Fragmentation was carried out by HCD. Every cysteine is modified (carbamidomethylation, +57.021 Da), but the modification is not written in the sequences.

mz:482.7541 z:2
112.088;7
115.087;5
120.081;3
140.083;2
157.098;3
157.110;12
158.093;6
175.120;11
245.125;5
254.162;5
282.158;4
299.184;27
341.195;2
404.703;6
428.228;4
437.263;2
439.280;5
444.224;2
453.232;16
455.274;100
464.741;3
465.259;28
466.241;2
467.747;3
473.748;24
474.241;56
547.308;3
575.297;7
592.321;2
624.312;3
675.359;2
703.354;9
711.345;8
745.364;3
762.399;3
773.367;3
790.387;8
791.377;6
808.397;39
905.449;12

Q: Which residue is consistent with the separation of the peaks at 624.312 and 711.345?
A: The spacing comes out at 87.033. That corresponds to serine (S), residue mass 87.032.

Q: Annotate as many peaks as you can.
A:
| m/z | ion |
|---|---|
| 112.088 | R-NH3 immonium |
| 120.081 | F immonium |
| 157.110 | y1-H2O |
| 158.093 | y1-NH3 |
| 175.120 | y1 |
| 245.125 | y2-NH3 |
| 254.162 | b2 |
| 341.195 | b3 |
| 404.703 | y7^2 |
| 428.228 | b4 |
| 473.748 | precursor-H2O^2 |
| 474.241 | precursor-NH3^2 |
| 575.297 | b5 |
| 624.312 | y5 |
| 675.359 | a6 |
| 703.354 | b6 |
| 711.345 | y6 |
| 773.367 | b7-NH3 |
| 790.387 | b7 |
| 791.377 | y7-NH3 |
| 808.397 | y7 |

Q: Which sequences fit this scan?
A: RPSSFQSR (almost certain, 99%)